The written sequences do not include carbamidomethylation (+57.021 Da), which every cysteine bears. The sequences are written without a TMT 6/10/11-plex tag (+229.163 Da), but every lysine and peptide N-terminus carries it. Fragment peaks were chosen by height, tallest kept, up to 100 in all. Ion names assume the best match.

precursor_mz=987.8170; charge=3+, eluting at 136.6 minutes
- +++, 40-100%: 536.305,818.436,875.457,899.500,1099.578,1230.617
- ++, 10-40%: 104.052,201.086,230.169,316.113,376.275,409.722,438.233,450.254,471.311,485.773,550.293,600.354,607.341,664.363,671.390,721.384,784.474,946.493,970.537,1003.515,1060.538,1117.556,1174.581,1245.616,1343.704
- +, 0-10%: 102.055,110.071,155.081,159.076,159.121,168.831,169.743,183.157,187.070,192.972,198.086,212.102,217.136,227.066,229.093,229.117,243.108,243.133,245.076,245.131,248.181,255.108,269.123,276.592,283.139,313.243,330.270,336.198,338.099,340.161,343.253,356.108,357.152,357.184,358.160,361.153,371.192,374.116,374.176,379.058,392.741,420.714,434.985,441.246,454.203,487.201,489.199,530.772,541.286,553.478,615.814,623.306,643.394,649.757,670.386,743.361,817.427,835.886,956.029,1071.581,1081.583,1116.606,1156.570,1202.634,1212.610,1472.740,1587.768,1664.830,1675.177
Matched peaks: 102.055 is immonium E; 104.052 is immonium M; 155.081 is internal-GP; 159.076 is internal-DA-CO; 187.070 is internal-DA; 201.086 is internal-EA; 212.102 is internal-GPG; 217.136 is internal-ML-CO; 227.066 is internal-ED-H2O; 229.093 is internal-GGGG; 229.117 is internal-LD; 230.169 is tag ion; 243.108 is internal-AGGG; 243.133 is internal-LE; 245.076 is internal-ED; 245.131 is internal-ML; 269.123 is internal-GPGG; 283.139 is internal-GAGP; 316.113 is internal-DAE; 343.253 is b1; 356.108 is internal-EDE-H2O; 358.160 is internal-LED; 371.192 is internal-ALDA; 374.116 is internal-EDE; 374.176 is internal-EML; 376.275 is y1; 409.722 is y6^2; 438.233 is y7^2; 471.311 is b2; 487.201 is internal-LEDE; 489.199 is internal-MLED; 530.772 is y10^2; 536.305 is y2; 600.354 is b3; 607.341 is y3; 623.306 is y13^2; 643.394 is a4; 664.363 is y4; 671.390 is b4; 721.384 is y5; 784.474 is b5; 818.436 is y6; 875.457 is y7; 899.500 is b6; 946.493 is y8; 970.537 is b7; 1003.515 is y9; 1060.538 is y10; 1071.581 is a8; 1099.578 is b8; 1117.556 is y11; 1174.581 is y12; 1212.610 is b9-H2O; 1230.617 is b9; 1245.616 is y13; 1343.704 is b10; 1472.740 is b11; 1587.768 is b12
Top candidate: LQEALDAEMLEDEAGGGGAGPGGACK - 0.99
Calculated monoisotopic mass: 2960.4261 Da; Mass error: +1.0 ppm; Share of listed intensity explained: 85%; Protein's organism: Felis catus; Observed mass: 2960.429 Da; Order not fixed by the main ion series: none

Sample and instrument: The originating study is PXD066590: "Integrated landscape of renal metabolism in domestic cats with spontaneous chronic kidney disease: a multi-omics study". Species: Felis catus. Sample details: material: kidney cortex. The proteins had been digested by trypsin. The mass spectrometer used for acquisition was Orbitrap Fusion Lumos.